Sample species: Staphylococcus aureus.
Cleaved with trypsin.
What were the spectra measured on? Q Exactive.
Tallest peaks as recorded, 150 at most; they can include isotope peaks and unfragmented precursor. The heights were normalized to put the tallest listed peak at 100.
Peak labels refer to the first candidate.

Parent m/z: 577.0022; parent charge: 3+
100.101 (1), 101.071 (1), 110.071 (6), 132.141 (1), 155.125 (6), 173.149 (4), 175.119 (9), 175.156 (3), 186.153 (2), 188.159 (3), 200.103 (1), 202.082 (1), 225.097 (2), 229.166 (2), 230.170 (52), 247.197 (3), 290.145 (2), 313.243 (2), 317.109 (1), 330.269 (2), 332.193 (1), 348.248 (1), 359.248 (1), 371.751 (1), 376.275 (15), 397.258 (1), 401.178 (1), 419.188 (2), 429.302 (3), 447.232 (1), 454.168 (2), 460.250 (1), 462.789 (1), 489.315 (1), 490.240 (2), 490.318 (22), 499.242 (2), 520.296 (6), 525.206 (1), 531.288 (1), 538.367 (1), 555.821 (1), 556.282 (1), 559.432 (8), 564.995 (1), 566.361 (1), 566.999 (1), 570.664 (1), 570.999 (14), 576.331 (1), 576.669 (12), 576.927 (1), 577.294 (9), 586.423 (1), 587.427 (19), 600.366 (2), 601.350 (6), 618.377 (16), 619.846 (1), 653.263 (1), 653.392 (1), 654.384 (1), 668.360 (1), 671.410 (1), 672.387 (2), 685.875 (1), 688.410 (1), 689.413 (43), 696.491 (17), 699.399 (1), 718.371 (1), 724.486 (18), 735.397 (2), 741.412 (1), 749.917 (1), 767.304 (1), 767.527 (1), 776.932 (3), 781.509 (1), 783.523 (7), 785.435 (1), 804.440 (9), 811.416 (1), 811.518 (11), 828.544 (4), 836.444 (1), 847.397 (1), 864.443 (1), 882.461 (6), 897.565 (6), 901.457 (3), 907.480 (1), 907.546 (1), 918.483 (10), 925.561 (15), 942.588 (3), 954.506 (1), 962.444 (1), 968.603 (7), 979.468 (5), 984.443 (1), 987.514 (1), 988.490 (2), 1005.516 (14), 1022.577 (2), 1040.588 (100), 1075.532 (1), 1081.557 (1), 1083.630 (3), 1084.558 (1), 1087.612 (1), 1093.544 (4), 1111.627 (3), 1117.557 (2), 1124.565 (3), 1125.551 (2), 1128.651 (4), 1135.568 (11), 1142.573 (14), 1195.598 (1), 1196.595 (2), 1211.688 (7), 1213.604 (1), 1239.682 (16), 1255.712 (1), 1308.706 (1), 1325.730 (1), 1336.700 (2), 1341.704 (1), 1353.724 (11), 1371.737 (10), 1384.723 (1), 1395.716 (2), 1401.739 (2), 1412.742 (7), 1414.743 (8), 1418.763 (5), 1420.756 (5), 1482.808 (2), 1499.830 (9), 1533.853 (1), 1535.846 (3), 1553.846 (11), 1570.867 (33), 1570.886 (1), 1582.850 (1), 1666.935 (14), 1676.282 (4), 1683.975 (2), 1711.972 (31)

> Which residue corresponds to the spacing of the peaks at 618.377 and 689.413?
gap=71.036; residue=alanine (A); residue mass=71.037

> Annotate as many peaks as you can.
376.275 y1 +K[+229.1629] | 490.318 y2 +N | 618.377 y3 +Q | 689.413 y4 +A | 804.440 y5 +D | 918.483 y6 +N | 1005.516 y7 +S | 1142.573 y8 +H | 587.427 b1 +[+229.1629]-K[+229.1629] | 724.486 b2 +H | 811.518 b3 +S | 925.561 b4 +N | 1040.588 b5 +D | 1111.627 b6 +A | 1239.682 b7 +Q | 1353.724 b8 +N | 359.248 y1-17 | 600.366 y3-18 | 601.350 y3-17 | 672.387 y4-17 | 901.457 y6-17 | 988.490 y7-17 | 1124.565 y8-18 | 1125.551 y8-17 | 397.258 b3-18^2 | 907.546 b4-18 | 1022.577 b5-18 | 1336.700 b8-17 | 668.360 b8-18^2 | 559.432 a1 | 696.491 a2 | 783.523 a3 | 897.565 a4 | 1083.630 a6 | 1211.688 a7 | 1325.730 a8 | 570.999 p-18^3 | 200.103 int(AQ) | 202.082 int(SN) | 225.097 int(HS) | 317.109 int(SND) | 454.168 int(HSND) | 101.071 Q immonium | 110.071 H immonium | 230.170 tag ion

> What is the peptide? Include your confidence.
#1 [+229.1629]-K[+229.1629]HSNDAQNK[+229.1629] - near certain, 99%

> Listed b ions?
b1, b2, b3, b4, b5, b6, b7 and b8.